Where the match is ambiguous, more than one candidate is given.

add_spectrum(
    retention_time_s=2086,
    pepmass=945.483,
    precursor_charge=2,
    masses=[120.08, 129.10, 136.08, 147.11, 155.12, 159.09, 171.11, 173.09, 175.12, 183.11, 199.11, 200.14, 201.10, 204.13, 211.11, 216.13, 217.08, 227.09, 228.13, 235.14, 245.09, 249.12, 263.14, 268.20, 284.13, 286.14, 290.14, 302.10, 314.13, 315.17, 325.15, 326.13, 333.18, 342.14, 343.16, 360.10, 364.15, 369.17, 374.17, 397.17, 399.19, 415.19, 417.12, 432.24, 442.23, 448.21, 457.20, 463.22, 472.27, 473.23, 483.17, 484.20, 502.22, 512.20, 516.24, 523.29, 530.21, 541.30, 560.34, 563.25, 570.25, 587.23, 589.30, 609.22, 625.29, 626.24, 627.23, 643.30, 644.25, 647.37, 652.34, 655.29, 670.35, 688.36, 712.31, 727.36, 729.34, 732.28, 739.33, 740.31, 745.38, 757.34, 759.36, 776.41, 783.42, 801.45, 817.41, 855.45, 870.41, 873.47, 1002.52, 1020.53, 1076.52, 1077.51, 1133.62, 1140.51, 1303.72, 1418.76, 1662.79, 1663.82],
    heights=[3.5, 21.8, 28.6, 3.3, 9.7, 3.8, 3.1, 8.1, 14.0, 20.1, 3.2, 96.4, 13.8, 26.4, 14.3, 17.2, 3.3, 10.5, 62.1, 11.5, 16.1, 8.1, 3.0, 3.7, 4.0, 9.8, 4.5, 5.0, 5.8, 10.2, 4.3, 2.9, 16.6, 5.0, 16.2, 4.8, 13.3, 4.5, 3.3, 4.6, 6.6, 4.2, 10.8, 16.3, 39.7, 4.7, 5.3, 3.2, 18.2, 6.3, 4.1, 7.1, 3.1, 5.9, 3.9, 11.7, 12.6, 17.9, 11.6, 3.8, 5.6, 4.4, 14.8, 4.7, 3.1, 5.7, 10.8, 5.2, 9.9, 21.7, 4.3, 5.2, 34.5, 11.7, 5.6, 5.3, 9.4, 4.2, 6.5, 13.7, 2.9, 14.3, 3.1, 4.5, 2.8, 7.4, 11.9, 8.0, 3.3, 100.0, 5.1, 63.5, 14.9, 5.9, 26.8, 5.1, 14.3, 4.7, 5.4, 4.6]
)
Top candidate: NLDEDGLIFPESKVEGK - confident, 99%
Formula: C83H132N20O30; Calculated monoisotopic mass: 1888.9418 Da; Share of listed intensity explained: 62%; Protein's organism: Pyrococcus furiosus; Observed mass: 1888.951 Da; Stretches of unproven order: N1-L2
Annotated peaks:
120.08: imm F
129.10: y1-H2O
147.11: y1
171.11: GL internal
200.14: a2
204.13: y2
211.11: b2-NH3
216.13: SK internal
217.08: ES internal
228.13: b2
286.14: DGL internal
302.10: EDG internal
314.13: PES internal
315.17: a3
325.15: b3-H2O
326.13: b3-NH3
333.18: y3
343.16: b3
360.10: DED internal
374.17: FPE internal
417.12: DEDG internal
432.24: y4
442.23: PESK internal
541.30: PESKV internal
560.34: y5
587.23: b5
626.24: b6-H2O
627.23: b6-NH3
644.25: b6
647.37: y6
729.34: a7
739.33: b7-H2O
740.31: b7-NH3
757.34: b7
776.41: y7
855.45: y8-H2O
870.41: b8
873.47: y8
1002.52: y9-H2O
1020.53: y9
1133.62: y10
1303.72: y12
1418.76: y13

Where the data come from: Sample origin: Pyrococcus furiosus. Digestion protease: trypsin. The instrument used was Q Exactive HF.